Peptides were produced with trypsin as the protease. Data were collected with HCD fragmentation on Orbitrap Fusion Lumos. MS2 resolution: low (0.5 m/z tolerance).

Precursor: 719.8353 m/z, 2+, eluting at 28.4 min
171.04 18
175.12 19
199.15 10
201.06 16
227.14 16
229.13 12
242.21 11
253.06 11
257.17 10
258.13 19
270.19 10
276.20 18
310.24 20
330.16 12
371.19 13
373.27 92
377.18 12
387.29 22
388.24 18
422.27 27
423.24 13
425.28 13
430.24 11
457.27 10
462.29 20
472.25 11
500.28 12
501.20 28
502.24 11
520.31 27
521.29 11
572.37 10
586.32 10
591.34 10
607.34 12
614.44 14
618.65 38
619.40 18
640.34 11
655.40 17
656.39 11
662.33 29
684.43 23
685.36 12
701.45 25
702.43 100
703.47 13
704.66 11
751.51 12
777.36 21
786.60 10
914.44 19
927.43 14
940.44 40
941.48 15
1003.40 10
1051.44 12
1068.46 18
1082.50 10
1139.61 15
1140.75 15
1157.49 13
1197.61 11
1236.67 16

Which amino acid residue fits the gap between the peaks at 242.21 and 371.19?
The gap is 128.98, which matches glutamate (E), residue mass 129.04.

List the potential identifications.
VAAEQYDAEGMVR
Confidence: secure
Other contenders: none close

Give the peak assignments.
* 171.04 = b2
* 175.12 = y1
* 242.21 = b3
* 257.17 = y2-NH3
* 371.19 = b4
* 387.29 = y3-H2O
* 462.29 = y4
* 591.34 = y5
* 662.33 = y6 or b6
* 777.36 = y7 or b7
* 940.44 = y8
* 941.48 = y8 isotope
* 1051.44 = y9-NH3
* 1068.46 = y9
* 1197.61 = y10

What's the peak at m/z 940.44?
m/z 940.44 is identified as y8, representing the last 8 residues (YDAEGMVR), charge 1+.

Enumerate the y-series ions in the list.
y1, y4, y5, y8, y9 and y10.

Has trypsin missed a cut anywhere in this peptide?
Missed cleavages: none.